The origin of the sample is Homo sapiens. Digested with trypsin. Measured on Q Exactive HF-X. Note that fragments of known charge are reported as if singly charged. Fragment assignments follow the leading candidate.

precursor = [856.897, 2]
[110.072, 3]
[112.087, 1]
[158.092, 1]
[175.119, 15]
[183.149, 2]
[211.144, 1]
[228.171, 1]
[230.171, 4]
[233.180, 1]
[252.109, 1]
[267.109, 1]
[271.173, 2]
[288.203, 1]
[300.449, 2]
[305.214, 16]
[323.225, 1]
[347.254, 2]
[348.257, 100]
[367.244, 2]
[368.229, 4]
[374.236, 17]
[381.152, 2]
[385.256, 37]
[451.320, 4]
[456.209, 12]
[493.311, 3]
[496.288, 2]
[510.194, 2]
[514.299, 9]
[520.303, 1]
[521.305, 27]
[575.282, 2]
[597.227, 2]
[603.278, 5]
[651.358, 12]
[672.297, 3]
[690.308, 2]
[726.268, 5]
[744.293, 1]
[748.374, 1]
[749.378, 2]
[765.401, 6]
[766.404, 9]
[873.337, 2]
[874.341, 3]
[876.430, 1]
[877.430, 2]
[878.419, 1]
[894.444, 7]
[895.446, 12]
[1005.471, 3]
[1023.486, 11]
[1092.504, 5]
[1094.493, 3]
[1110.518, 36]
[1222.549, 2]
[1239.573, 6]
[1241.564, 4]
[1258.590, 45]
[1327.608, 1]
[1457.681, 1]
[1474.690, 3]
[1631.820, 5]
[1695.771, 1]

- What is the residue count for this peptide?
  The peptide has 11 residues.

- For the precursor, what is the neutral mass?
  1711.779 Da; that is (m/z − 1.00728) times 2.

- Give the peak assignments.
  y1 = 175.119, y2 = 288.203, y3 = 385.256, y4 = 514.299, y5 = 651.358, y6 = 765.401, y7 = 894.444, y8 = 1023.486, y9 = 1110.518, b1 = 456.209, b2 = 603.278, b3 = 690.308, y1-NH3 = 158.092, y3-H2O = 367.244, y3-NH3 = 368.229, y4-H2O = 496.288, y6-NH3 = 748.374, y7-H2O = 876.430, y8-H2O = 1005.471, y9-H2O = 1092.504, y10-H2O = 1239.573, b3-H2O = 672.297, a2 = 575.282, internal-ENH = 381.152, internal-EENH = 510.194, immonium H = 110.072, immonium R-NH3 = 112.087, cleaved tag = 305.214

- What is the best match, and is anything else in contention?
  (tmtpro)-C(triox)FSEENHEPLR
Conf.: 0.90
Close rivals: none found